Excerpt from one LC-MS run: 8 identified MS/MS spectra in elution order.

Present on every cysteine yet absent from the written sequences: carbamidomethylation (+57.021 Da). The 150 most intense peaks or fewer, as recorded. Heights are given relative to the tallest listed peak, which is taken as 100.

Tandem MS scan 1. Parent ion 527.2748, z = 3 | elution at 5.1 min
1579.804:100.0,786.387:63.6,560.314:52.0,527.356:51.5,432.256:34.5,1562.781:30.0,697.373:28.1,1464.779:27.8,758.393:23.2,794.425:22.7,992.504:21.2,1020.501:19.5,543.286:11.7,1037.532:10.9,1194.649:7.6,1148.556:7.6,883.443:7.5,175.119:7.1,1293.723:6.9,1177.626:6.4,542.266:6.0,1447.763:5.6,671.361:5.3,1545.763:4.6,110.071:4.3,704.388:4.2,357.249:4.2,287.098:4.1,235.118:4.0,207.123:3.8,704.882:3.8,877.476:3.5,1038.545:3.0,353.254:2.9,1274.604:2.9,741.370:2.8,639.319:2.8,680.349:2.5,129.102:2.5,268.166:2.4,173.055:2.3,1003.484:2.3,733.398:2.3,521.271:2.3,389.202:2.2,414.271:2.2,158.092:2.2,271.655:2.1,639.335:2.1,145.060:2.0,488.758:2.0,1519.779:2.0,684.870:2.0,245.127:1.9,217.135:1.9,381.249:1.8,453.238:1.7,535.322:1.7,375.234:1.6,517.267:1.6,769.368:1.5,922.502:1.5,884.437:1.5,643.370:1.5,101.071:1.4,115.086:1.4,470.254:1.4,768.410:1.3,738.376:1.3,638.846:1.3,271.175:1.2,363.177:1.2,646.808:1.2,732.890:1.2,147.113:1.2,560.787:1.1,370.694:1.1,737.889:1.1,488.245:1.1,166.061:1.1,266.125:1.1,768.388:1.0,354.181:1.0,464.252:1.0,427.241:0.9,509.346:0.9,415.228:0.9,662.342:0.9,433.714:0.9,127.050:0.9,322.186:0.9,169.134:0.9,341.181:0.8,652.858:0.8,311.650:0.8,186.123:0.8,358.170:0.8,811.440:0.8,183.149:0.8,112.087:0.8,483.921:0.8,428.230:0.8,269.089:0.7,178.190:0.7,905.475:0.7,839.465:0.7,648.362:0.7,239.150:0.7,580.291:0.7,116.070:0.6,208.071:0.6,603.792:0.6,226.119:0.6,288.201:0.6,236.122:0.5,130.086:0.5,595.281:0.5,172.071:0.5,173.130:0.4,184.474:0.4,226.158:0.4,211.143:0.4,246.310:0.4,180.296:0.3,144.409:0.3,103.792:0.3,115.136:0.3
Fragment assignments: 175.119 (y1+), 288.201 (y2+), 375.234 (y3+), 432.256 (y4+), 560.314 (y5+), 697.373 (y6+), 794.425 (y7+), 1194.649 (y10+), 1293.723 (y11+), 704.388 (y12++), 1464.779 (y13+), 732.890 (y13++), 173.055 (b2+), 287.098 (b3+), 542.266 (b5+), 639.319 (b6+), 786.387 (b7+), 883.443 (b8+), 1020.501 (b9+), 1148.556 (b10+), 646.808 (b12++), 158.092 (y1-NH3+), 271.175 (y2-NH3+), 415.228 (y4-NH3+), 543.286 (y5-NH3+), 271.655 (y5-H2O++), 680.349 (y6-NH3+), 389.202 (y7-NH3++), 1177.626 (y10-NH3+), 638.846 (y11-NH3++), 1447.763 (y13-NH3+), 269.089 (b3-H2O+), 311.650 (b6-NH3++), 769.368 (b7-NH3+), 433.714 (b8-NH3++), 1274.604 (b12-H2O+), 145.060 (a2+), 758.393 (a7+), 992.504 (a9+), 521.271 (prec-H2O+++), 1579.804 (prec+), 172.071 (internal-GN), 207.123 (internal-PH-CO), 217.135 (internal-PF-CO), 235.118 (internal-PH), 245.127 (internal-PF), 266.125 (internal-HQ), 363.177 (internal-PHQ), 427.241 (internal-GNVR), 101.071 (immonium Q), 110.071 (immonium H), 112.087 (immonium R-NH3), 236.122 (internal-PH isotope)
Candidates, best first: {"DGNVRPFPHQGSLR": 0.99}
Precursor error: +0.7 ppm

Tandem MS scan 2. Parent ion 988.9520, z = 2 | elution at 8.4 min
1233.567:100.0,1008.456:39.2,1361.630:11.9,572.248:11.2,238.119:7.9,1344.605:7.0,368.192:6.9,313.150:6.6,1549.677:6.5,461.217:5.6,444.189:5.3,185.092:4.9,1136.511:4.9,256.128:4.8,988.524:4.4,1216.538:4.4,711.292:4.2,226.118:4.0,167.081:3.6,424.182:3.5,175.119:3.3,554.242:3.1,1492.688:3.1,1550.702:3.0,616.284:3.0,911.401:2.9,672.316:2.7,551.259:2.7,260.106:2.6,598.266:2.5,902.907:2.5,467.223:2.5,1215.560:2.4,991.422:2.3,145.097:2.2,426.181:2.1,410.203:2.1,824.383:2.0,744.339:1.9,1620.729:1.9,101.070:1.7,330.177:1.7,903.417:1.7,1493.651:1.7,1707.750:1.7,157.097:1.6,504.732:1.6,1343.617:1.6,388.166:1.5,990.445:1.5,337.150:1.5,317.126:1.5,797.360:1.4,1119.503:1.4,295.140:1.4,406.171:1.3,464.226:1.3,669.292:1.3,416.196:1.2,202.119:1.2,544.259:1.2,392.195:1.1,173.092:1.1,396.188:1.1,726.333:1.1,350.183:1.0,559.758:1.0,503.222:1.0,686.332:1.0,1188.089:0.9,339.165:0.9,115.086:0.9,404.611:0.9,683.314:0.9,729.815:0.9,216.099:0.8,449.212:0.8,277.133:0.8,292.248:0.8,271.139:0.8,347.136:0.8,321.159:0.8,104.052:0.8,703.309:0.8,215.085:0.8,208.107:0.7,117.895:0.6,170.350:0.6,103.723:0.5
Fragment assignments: 175.119 (y1+), 464.226 (y4+), 551.259 (y5+), 711.292 (y6+), 824.383 (y7+), 911.401 (y8+), 1008.456 (y9+), 504.732 (y9++), 1136.511 (y10+), 1233.567 (y11+), 1361.630 (y12+), 1492.688 (y13+), 1549.677 (y14+), 1620.729 (y15+), 1707.750 (y16+), 902.907 (y17++), 173.092 (b2+), 616.284 (b7+), 744.339 (b8+), 991.422 (y9-NH3+), 1119.503 (y10-NH3+), 559.758 (y10-H2O++), 1215.560 (y11-H2O+), 1216.538 (y11-NH3+), 1343.617 (y12-H2O+), 1344.605 (y12-NH3+), 672.316 (y12-H2O++), 339.165 (b4-H2O+), 410.203 (b5-H2O+), 467.223 (b6-H2O+), 598.266 (b7-H2O+), 726.333 (b8-H2O+), 145.097 (a2+), 157.097 (internal-PS-CO), 167.081 (internal-PS-H2O), 185.092 (internal-PS), 216.099 (internal-SAG), 226.118 (internal-QP), 238.119 (internal-APS-H2O), 256.128 (internal-APS), 260.106 (internal-MQ), 295.140 (internal-QPS-H2O), 313.150 (internal-QPS), 317.126 (internal-GMQ), 347.136 (internal-SAGM), 388.166 (internal-AGMQ), 444.189 (internal-PSAGM), 572.248 (internal-PSAGMQ), 683.314 (internal-PQPSLC), 101.070 (immonium Q), 104.052 (immonium M)
Candidates, best first: {"TAPSAGMQPQPSLCSSAMR": 0.99}
Precursor error: -1.0 ppm

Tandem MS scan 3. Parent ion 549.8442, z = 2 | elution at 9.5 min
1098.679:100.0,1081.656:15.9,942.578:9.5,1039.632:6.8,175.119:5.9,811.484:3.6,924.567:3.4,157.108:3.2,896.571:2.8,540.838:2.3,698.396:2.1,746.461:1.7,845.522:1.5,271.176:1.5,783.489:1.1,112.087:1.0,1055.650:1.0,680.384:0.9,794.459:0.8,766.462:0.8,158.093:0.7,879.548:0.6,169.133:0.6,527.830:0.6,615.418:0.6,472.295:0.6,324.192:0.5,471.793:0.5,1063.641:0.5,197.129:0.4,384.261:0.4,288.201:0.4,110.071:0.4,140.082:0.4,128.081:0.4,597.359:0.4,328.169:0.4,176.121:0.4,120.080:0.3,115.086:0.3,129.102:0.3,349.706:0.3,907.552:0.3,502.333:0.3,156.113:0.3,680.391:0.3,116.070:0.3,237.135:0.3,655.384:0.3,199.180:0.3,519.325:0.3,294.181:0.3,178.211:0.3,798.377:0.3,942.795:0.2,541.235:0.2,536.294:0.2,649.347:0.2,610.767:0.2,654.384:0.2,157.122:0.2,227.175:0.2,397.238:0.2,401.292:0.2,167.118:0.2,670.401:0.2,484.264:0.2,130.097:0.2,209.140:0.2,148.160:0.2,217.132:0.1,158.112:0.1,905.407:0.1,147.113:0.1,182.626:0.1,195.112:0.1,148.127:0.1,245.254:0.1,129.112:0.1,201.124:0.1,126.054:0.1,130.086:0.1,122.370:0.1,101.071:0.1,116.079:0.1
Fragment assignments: 175.119 (y1+), 288.201 (y2+), 502.333 (y4+), 615.418 (y5+), 746.461 (y6+), 845.522 (y7+), 942.578 (y8+), 471.793 (y8++), 484.264 (b4+), 698.396 (b6+), 349.706 (b6++), 811.484 (b7+), 924.567 (b8+), 157.108 (y1-H2O+), 158.093 (y1-NH3+), 271.176 (y2-NH3+), 384.261 (y3-NH3+), 237.135 (b2-NH3+), 680.391 (b6-H2O+), 794.459 (b7-NH3+), 397.238 (b7-H2O++), 129.112 (a1+), 670.401 (a6+), 783.489 (a7+), 896.571 (a8+), 540.838 (prec-H2O++), 1098.679 (prec+), 112.087 (immonium R-NH3), 158.112 (y1-H2O+ isotope), 176.121 (y1+ isotope), 472.295 (y8++ isotope)
Candidates, best first: {"RPVMLTLLR": 0.99}
Precursor error: -0.4 ppm

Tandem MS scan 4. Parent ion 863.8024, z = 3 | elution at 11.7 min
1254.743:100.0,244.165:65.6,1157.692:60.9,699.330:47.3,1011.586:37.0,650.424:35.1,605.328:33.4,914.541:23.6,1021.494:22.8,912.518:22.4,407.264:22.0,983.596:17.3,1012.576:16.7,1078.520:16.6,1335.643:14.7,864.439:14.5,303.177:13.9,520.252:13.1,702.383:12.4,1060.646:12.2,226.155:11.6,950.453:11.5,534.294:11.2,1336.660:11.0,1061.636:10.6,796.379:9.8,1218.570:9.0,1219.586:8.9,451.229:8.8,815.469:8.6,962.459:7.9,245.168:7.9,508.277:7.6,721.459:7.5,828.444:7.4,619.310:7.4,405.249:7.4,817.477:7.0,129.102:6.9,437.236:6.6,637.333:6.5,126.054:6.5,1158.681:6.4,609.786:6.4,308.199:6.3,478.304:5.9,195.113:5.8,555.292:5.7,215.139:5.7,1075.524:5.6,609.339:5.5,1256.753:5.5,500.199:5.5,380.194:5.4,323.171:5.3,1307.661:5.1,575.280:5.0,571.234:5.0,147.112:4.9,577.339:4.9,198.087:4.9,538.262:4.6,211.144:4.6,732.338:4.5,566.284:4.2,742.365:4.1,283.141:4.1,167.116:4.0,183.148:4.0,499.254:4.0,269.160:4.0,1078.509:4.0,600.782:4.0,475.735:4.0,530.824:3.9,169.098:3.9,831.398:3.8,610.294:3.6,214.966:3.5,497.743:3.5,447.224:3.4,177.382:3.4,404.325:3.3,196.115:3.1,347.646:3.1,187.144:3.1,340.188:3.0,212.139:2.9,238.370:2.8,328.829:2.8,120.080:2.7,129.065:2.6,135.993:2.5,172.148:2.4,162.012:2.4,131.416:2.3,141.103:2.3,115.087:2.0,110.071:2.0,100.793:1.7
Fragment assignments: 147.112 (y1+), 244.165 (y2+), 650.424 (y6+), 721.459 (y7+), 1060.646 (y10+), 530.824 (y10++), 1157.692 (y11+), 1254.743 (y12+), 226.155 (b2+), 499.254 (b5+), 699.330 (b7+), 796.379 (b8+), 447.224 (b9++), 950.453 (b10+), 475.735 (b10++), 1021.494 (b11+), 1078.520 (b12+), 575.280 (b13++), 1335.643 (b15+), 129.102 (y1-H2O+), 1218.570 (b14-H2O+), 609.786 (b14-H2O++), 1307.661 (a15+), 129.065 (internal-GA), 141.103 (internal-PA-CO), 167.116 (internal-PP-CO), 169.098 (internal-PA), 183.148 (internal-PL-CO), 195.113 (internal-PP), 211.144 (internal-PL), 283.141 (internal-PGAG), 308.199 (internal-PPL), 323.171 (internal-APPG), 340.188 (internal-PLE), 380.194 (internal-PPGAG), 405.249 (internal-PPPL), 407.264 (internal-PPLV), 437.236 (internal-PPLE), 451.229 (internal-PPGAGA), 500.199 (internal-PASDE), 508.277 (internal-PPLEA), 534.294 (internal-PPPLE), 571.234 (internal-PASDEA), 605.328 (internal-PPPLEA), 245.168 (y2+ isotope)
Candidates, best first: {"KPASDEAPPGAGASVPPPLEAPPLVPK": 0.98}
Precursor error: +0.1 ppm

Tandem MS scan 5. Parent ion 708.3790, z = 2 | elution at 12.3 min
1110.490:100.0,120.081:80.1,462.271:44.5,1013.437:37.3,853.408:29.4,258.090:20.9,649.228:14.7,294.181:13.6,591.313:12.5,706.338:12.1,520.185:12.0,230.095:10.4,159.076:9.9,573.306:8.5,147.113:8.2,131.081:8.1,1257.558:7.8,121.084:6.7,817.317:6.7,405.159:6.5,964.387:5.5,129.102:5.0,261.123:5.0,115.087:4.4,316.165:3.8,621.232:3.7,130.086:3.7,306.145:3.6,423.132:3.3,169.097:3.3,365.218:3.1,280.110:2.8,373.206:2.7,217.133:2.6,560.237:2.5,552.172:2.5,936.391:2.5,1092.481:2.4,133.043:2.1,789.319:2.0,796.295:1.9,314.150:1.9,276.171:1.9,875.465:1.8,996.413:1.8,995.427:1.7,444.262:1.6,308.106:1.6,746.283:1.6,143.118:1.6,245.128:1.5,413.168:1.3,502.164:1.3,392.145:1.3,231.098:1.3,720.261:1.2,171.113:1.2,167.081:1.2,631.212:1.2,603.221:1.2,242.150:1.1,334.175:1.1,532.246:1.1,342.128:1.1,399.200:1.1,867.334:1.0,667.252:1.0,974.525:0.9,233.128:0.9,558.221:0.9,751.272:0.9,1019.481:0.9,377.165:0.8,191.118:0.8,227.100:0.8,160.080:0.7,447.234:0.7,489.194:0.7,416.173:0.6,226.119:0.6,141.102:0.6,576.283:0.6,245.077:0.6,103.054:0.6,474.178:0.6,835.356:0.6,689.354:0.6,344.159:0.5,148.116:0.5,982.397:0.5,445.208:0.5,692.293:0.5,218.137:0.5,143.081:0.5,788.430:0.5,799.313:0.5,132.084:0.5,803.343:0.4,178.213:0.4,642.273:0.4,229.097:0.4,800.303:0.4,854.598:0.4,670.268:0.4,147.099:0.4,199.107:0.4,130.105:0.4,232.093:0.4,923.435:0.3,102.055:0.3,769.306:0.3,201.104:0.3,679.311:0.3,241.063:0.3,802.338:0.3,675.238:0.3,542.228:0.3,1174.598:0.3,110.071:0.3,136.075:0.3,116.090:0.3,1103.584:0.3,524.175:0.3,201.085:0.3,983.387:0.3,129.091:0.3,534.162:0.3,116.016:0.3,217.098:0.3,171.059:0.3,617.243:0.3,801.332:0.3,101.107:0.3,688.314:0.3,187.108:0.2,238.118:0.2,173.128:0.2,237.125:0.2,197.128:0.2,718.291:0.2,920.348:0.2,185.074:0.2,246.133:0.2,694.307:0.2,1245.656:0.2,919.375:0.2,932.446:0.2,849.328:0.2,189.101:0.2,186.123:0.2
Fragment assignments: 147.113 (y1+), 447.234 (y3+), 576.283 (y4+), 689.354 (y5+), 788.430 (y6+), 875.465 (y7+), 974.525 (y8+), 1103.584 (y9+), 1174.598 (y10+), 1245.656 (y11+), 171.113 (b2+), 242.150 (b3+), 129.102 (y1-H2O+), 130.086 (y1-NH3+), 316.165 (y2-NH3+), 143.118 (a2+), 101.107 (immonium K), 102.055 (immonium E), 130.105 (y1-H2O+ isotope), 148.116 (y1+ isotope)
Candidates, best first: {"AVAAEVSVLENWK": 0.90}
Precursor error: -1.5 ppm

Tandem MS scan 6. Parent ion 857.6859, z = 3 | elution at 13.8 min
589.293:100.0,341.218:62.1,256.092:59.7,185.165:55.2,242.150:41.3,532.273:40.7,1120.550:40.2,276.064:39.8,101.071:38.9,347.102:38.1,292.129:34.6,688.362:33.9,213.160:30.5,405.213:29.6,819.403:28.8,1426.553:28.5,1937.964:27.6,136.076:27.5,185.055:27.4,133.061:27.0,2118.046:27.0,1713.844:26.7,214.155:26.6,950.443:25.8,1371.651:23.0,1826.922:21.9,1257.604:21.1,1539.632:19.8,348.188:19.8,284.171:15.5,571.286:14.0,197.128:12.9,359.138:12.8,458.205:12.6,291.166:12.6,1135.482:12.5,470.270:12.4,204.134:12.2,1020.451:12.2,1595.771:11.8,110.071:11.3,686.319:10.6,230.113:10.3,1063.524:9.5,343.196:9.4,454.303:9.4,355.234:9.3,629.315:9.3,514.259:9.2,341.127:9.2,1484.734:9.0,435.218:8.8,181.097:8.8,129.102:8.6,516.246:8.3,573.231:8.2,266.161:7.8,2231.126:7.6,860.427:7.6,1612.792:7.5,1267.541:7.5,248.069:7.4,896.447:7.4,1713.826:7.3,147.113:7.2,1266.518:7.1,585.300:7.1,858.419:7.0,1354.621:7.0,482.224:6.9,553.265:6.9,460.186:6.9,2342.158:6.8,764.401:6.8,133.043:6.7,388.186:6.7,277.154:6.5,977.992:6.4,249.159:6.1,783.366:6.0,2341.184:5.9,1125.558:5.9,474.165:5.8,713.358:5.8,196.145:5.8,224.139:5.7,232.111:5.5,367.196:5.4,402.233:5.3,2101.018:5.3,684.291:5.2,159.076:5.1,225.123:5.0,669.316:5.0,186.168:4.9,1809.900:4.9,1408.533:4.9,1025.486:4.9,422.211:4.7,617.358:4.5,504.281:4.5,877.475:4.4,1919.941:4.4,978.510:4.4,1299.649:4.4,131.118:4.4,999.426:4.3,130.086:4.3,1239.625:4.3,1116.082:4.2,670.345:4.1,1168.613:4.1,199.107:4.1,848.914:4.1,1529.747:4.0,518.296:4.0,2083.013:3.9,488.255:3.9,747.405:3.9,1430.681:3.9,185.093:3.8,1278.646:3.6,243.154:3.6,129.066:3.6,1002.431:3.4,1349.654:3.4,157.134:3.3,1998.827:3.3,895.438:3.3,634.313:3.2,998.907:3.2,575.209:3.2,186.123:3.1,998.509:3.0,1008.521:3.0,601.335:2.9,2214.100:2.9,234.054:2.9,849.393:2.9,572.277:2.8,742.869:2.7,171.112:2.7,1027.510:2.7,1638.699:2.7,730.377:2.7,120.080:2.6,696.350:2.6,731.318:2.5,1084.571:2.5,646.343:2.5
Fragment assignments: 147.113 (y1+), 284.171 (y2+), 470.270 (y4+), 585.300 (y5+), 713.358 (y6+), 860.427 (y7+), 1020.451 (y8+), 1135.482 (y9+), 1266.518 (y10+), 1426.553 (y11+), 1539.632 (y12+), 1638.699 (y13+), 276.064 (b2+), 347.102 (b3+), 460.186 (b4+), 575.209 (b5+), 129.102 (y1-H2O+), 130.086 (y1-NH3+), 266.161 (y2-H2O+), 1408.533 (y11-H2O+), 248.069 (a2+), 101.071 (immonium Q), 110.071 (immonium H), 120.080 (immonium F), 133.043 (immonium C(cam))
Candidates, best first: {"DCAIDPTCVLCMDCFQDSVHK": 0.99}
Precursor error: -0.4 ppm

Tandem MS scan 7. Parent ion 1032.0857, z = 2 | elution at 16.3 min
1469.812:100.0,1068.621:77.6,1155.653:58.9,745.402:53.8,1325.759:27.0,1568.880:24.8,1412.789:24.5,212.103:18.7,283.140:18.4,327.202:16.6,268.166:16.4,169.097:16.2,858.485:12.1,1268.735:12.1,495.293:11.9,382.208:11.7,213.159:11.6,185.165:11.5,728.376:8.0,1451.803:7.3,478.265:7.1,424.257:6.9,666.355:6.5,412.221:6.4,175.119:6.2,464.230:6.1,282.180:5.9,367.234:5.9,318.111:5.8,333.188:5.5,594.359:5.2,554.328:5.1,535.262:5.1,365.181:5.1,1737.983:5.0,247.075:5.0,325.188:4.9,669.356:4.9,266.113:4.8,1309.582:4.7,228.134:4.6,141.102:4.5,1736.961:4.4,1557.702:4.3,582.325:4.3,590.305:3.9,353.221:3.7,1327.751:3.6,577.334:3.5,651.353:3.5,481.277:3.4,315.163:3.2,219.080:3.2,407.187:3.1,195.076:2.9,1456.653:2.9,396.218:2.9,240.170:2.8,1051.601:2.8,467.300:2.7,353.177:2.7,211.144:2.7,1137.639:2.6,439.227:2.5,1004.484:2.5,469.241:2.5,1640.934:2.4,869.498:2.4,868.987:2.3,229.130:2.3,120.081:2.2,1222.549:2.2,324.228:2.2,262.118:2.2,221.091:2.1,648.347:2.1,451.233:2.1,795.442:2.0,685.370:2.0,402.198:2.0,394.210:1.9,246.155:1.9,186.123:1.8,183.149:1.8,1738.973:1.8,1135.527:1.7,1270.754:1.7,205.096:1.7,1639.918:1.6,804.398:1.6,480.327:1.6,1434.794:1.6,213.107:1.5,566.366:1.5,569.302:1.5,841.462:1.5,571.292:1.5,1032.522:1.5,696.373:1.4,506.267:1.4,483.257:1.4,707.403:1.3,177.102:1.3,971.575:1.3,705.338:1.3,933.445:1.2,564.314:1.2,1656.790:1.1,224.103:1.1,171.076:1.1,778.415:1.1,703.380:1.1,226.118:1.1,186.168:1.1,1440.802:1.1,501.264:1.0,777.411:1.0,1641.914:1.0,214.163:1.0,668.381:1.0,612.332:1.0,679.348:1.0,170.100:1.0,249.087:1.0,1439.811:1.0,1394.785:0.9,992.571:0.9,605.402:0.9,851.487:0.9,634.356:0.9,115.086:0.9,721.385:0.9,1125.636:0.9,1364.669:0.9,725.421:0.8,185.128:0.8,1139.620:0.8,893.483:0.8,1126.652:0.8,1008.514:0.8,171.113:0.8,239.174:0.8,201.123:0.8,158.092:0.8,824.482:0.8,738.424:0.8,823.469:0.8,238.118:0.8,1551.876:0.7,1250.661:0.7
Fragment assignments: 175.119 (y1+), 246.155 (y2+), 333.188 (y3+), 464.230 (y4+), 535.262 (y5+), 648.347 (y6+), 745.402 (y7+), 858.485 (y8+), 971.575 (y9+), 1068.621 (y10+), 1155.653 (y11+), 1268.735 (y12+), 1325.759 (y13+), 1412.789 (y14+), 1469.812 (y15+), 1568.880 (y16+), 1639.918 (y17+), 1736.961 (y18+), 868.987 (y18++), 213.159 (b2+), 327.202 (b3+), 424.257 (b4+), 495.293 (b5+), 594.359 (b6+), 795.442 (b9+), 158.092 (y1-NH3+), 229.130 (y2-NH3+), 728.376 (y7-NH3+), 841.462 (y8-NH3+), 1051.601 (y10-NH3+), 1137.639 (y11-H2O+), 1394.785 (y14-H2O+), 1451.803 (y15-H2O+), 478.265 (b5-NH3+), 577.334 (b6-NH3+), 634.356 (b7-NH3+), 721.385 (b8-NH3+), 778.415 (b9-NH3+), 185.165 (a2+), 467.300 (a5+), 566.366 (a6+), 141.102 (internal-PA-CO), 169.097 (internal-PA), 171.113 (internal-AV), 183.149 (internal-PL-CO), 185.128 (internal-LA), 201.123 (internal-LS), 211.144 (internal-PL), 212.103 (internal-NP), 219.080 (internal-MS), 228.134 (internal-IN), 268.166 (internal-PAV), 282.180 (internal-PLA), 283.140 (internal-NPA), 315.163 (internal-AVGS), 324.228 (internal-PLL), 325.188 (internal-INP), 382.208 (internal-NPAV), 412.221 (internal-PAVGS), 469.241 (internal-PAVGSG), 571.292 (internal-PLAMSA), 605.402 (internal-PLLPLA), 170.100 (internal-PA isotope), 186.168 (a2+ isotope), 213.107 (internal-NP isotope), 214.163 (b2+ isotope), 1640.934 (y17+ isotope)
Candidates, best first: {"VINPAVGSGLSPLLPLAMSAR": 0.99}
Precursor error: -2.0 ppm

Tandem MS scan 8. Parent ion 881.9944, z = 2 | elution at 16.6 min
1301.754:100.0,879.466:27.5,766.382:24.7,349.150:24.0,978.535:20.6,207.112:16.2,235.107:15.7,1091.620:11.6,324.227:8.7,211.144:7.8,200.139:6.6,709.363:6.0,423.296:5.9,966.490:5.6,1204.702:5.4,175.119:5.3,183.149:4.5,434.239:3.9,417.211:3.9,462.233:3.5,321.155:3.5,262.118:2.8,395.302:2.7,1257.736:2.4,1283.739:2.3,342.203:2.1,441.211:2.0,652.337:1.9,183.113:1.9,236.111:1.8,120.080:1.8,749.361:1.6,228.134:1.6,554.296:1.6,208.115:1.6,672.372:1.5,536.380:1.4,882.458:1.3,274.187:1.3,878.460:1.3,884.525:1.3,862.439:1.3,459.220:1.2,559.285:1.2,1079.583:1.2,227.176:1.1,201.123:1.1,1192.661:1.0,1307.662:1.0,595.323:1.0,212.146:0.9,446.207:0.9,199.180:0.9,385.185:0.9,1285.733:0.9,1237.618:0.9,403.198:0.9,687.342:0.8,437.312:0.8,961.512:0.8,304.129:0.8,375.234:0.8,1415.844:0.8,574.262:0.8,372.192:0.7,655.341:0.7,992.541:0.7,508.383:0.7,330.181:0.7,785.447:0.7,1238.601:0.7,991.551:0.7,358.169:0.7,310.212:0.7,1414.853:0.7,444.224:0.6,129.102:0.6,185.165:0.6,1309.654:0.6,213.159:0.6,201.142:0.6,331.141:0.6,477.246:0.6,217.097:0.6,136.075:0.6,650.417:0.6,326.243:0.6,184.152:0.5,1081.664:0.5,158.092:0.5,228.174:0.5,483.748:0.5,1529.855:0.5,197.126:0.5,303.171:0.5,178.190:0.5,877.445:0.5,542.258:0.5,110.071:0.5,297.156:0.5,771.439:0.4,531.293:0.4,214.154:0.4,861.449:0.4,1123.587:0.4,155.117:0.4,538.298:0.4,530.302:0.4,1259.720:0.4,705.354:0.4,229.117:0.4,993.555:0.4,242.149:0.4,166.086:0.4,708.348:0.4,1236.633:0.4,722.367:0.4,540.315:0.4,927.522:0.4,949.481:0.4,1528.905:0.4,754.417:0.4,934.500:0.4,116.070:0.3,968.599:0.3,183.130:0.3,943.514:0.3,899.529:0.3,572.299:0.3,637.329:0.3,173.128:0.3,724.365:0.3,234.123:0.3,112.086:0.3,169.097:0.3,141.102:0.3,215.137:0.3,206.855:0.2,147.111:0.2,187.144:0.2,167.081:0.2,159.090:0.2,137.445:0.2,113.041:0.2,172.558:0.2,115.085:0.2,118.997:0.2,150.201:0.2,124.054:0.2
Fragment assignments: 175.119 (y1+), 274.187 (y2+), 375.234 (y3+), 538.298 (y4+), 595.323 (y5+), 652.337 (y6+), 709.363 (y7+), 766.382 (y8+), 879.466 (y9+), 978.535 (y10+), 1091.620 (y11+), 1204.702 (y12+), 1301.754 (y13+), 235.107 (b2+), 349.150 (b3+), 462.233 (b4+), 559.285 (b5+), 672.372 (b6+), 785.447 (b7+), 884.525 (b8+), 158.092 (y1-NH3+), 749.361 (y8-NH3+), 861.449 (y9-H2O+), 862.439 (y9-NH3+), 961.512 (y10-NH3+), 1283.739 (y13-H2O+), 217.097 (b2-H2O+), 331.141 (b3-H2O+), 444.224 (b4-H2O+), 542.258 (b5-NH3+), 655.341 (b6-NH3+), 207.112 (a2+), 321.155 (a3+), 434.239 (a4+), 531.293 (a5+), 173.128 (internal-TV-CO), 183.113 (internal-TV-H2O), 183.149 (internal-IP-CO), 185.165 (internal-LV-CO), 199.180 (internal-LL-CO), 200.139 (internal-NI-CO), 201.123 (internal-TV), 211.144 (internal-IP), 213.159 (internal-LV), 227.176 (internal-LL), 228.134 (internal-NI), 234.123 (internal-FN-CO), 262.118 (internal-FN), 324.227 (internal-IPL), 326.243 (internal-LLV), 423.296 (internal-PLLV), 437.312 (internal-IPLL), 536.380 (internal-PLLVL), 112.086 (immonium R-NH3), 120.080 (immonium F), 136.075 (immonium Y), 184.152 (internal-IP-CO isotope), 201.142 (internal-NI-CO isotope), 208.115 (a2+ isotope), 212.146 (internal-IP isotope), 236.111 (b2+ isotope)
Candidates, best first: {"SFNIPLLVLGGGGYTVR": 0.99}
Precursor error: -2.0 ppm

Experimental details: Recorded for this sample: material: cells. The sample was digested using trypsin. The mass spectrometer used for acquisition was Orbitrap Fusion Lumos.